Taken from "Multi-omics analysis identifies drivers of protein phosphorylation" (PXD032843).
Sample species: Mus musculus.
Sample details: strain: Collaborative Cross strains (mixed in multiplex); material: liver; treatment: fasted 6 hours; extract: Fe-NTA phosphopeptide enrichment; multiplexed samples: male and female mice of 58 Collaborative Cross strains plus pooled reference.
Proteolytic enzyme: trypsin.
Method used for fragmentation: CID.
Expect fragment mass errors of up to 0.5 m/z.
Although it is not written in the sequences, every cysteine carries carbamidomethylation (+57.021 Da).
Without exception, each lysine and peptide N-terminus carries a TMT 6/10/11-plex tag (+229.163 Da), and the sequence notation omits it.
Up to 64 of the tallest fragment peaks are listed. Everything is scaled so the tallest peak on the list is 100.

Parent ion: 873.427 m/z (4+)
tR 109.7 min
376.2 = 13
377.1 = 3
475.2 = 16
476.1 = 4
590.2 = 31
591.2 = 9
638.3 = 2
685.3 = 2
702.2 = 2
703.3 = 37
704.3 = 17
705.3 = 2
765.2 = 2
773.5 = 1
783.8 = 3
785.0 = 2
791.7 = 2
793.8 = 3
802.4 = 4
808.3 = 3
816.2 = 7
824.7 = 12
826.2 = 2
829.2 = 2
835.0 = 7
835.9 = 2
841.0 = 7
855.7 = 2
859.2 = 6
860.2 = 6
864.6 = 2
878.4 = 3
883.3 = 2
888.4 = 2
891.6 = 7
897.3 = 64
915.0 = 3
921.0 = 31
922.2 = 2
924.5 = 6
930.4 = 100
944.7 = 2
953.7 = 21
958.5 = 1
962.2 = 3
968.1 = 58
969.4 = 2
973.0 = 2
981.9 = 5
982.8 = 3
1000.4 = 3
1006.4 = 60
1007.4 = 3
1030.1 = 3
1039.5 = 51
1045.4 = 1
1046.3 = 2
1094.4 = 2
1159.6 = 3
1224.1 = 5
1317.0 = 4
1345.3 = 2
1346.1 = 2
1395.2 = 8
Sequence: DSHS(ph)PEGSTATYHLLGPQEEGEGVLDVK, probability 60%; or DS(ph)HSPEGSTATYHLLGPQEEGEGVLDVK, probability 15%; or DSHSPEGS(ph)TATYHLLGPQEEGEGVLDVK, probability 10%; or DSHSPEGSTATY(ph)HLLGPQEEGEGVLDVK, probability 5%
Source protein: Peroxisomal membrane protein PEX14 (Pex14, Q9R0A0) | Residues: 279-306 | Measured neutral mass: 3489.679 Da
Matched peaks (best match): 376.2 -> y1 | 377.1 -> y1 M+1 | 475.2 -> y2 | 476.1 -> y2 M+1 | 590.2 -> y3 | 591.2 -> y3 M+1 | 638.3 -> b4-H3PO4 | 703.3 -> y4 | 704.3 -> y4 M+1 | 802.4 -> y5 | 824.7 -> y21+++ | 930.4 -> b24+++ | 953.7 -> b15++ | 962.2 -> b6 | 968.1 -> b25+++ | 1006.4 -> b27-H3PO4+++ or b26+++ | 1039.5 -> b27+++ | 1094.4 -> b18++